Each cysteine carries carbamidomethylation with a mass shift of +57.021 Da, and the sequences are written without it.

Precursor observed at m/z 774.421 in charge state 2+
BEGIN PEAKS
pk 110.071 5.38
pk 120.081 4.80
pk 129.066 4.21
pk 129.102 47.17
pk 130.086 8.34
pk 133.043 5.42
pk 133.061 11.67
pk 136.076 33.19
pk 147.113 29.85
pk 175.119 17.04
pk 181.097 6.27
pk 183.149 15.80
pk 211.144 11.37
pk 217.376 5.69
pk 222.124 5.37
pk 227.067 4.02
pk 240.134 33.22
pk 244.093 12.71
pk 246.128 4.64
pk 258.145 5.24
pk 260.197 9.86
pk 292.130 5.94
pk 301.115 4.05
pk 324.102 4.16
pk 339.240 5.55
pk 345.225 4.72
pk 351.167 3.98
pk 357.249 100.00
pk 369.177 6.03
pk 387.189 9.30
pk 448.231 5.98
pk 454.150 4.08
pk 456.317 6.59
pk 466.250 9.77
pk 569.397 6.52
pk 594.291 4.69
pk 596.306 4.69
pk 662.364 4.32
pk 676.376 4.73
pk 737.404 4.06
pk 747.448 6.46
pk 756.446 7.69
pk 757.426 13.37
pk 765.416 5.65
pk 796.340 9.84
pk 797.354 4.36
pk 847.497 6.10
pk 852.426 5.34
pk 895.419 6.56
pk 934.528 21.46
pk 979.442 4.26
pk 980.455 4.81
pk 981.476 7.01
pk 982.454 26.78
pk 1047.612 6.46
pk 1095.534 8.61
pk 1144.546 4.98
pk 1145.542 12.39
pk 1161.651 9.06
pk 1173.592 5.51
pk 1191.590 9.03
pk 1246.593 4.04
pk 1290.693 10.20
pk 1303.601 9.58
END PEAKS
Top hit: EKENLSYDLVPLK (99%)
PTMs: none
Formula: C70H114N16O23
Calculated monoisotopic mass: 1546.8243 Da
Bonds covered: 10 of 12
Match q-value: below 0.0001
Protein's organism: Homo sapiens
Measured neutral mass: 1546.827 Da
Peak identities: 357.249 is y3+; 129.102 is y1-H2O+; 240.134 is b2-H2O+; 136.076 is Imm-Y; 147.113 is y1+; 934.528 is y8+; 183.149 is internal-PL-CO; 244.093 is internal-EN; 211.144 is internal-PL; 1290.693 is y11+; 260.197 is y2+; 387.189 is b3+; 1161.651 is y10+; 1191.590 is b10+; 130.086 is y1-NH3+; 456.317 is y4+; 569.397 is y5+; 1047.612 is y9+; 847.497 is y7+; 369.177 is b3-H2O+; 765.416 is prec-H2O++; 339.240 is y3-H2O+; 1173.592 is b10-H2O+; 258.145 is b2+; 596.306 is b10++; 979.442 is b8+

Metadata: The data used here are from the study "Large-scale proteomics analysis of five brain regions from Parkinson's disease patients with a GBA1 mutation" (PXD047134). Taxonomy: Homo sapiens. Recorded for this sample: material: brain tissue; clinical group: control. Digestion was done with trypsin. Note that the data were acquired on Q Exactive HF with HCD fragmentation.